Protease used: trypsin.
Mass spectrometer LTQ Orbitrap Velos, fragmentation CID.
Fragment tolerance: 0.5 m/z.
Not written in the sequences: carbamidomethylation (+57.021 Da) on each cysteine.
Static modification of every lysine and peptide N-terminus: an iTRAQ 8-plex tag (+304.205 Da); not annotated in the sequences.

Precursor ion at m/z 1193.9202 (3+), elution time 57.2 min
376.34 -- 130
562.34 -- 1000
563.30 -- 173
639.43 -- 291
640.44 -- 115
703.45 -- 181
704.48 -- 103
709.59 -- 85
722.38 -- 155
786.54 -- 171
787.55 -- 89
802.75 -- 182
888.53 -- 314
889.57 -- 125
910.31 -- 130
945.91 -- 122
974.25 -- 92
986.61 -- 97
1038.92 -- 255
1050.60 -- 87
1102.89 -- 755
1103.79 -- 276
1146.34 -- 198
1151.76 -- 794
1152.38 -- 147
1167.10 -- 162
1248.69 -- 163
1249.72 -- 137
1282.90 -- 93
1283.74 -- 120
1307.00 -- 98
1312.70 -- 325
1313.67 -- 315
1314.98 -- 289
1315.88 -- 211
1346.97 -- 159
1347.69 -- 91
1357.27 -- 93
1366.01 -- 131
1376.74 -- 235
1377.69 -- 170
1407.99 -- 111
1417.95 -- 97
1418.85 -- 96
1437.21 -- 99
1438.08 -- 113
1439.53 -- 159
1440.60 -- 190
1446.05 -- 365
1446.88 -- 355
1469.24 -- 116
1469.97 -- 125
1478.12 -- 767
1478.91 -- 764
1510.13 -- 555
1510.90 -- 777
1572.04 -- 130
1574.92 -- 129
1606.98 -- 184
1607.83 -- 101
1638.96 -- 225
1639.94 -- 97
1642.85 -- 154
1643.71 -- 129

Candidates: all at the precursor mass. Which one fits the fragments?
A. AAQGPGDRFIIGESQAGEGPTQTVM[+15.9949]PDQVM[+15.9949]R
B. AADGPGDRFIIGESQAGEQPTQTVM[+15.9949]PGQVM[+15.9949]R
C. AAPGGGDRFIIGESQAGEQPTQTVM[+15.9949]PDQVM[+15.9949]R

B, i.e. AADGPGDRFIIGESQAGEQPTQTVM[+15.9949]PGQVM[+15.9949]R. b and y ions matched: 2 for A, 20 for B and 5 for C.

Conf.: 98%
Marked peaks:
y6	703.45
y9 +TVM[+15.9949]	1050.60
y12 +PTQ	1376.74
y24(2+)	1346.97
y28(2+)	1510.13
b1 +A	376.34
b3 +AD	562.34
b7	888.53
b11	1417.95
b11(2+)	709.59
b13(2+) +GE	802.75
b15(2+) +SQ	910.31
b17(2+) +AG	974.25
b18(2+) +E	1038.92
b19(2+) +Q	1102.89
b24(2+)	1366.01
b25(2+) +M[+15.9949]	1439.53
y17(2+) or b16(2+)	945.91
b3 13C	563.30
y6 13C	704.48
b7 13C	889.57
y12 13C	1377.69
b11 13C	1418.85